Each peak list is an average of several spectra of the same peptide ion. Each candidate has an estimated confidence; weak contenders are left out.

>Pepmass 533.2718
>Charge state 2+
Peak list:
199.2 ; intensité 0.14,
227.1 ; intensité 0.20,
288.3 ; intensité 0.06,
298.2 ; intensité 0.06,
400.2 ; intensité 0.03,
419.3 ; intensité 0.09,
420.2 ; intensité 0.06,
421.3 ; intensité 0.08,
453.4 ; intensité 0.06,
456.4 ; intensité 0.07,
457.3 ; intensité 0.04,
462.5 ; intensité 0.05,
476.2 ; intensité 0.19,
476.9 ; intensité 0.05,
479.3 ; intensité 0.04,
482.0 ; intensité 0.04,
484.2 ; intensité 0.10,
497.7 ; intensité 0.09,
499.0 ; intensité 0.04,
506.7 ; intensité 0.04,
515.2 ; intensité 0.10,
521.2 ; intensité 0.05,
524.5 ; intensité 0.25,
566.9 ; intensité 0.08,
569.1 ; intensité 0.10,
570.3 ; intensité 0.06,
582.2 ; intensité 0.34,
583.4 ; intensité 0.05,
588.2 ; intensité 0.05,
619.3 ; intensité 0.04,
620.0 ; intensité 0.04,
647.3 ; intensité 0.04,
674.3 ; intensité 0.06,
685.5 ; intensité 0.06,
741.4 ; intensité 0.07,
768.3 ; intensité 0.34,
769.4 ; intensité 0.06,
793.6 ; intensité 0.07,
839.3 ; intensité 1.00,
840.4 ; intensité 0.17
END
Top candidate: LLAWYEDR, probability 99%
Modifications: none; Chemical formula: C50H72N12O14; Calculated mass: 1064.5291 Da; Intensity explained: 62%; Bond coverage: 4 of 7; Protein: Homoaconitase, mitochondrial (lys2, Q9UT74); Protein's organism: Schizosaccharomyces pombe; Order taken from the database: E6-R8
Fragment assignments: 839.3 = y6 | 582.2 = y4 | 768.3 = y5 | 524.5 = parent-18^2 | 227.1 = b2 | 840.4 = y6 M+1 | 199.2 = a2 | 484.2 = b4 | 419.3 = y3 | 769.4 = y5 M+1 | 298.2 = b3 | 619.3 = a5 | 647.3 = b5

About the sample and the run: Organism(s): Schizosaccharomyces pombe. Frag. method: CID. Fragment tolerance: 0.5 m/z.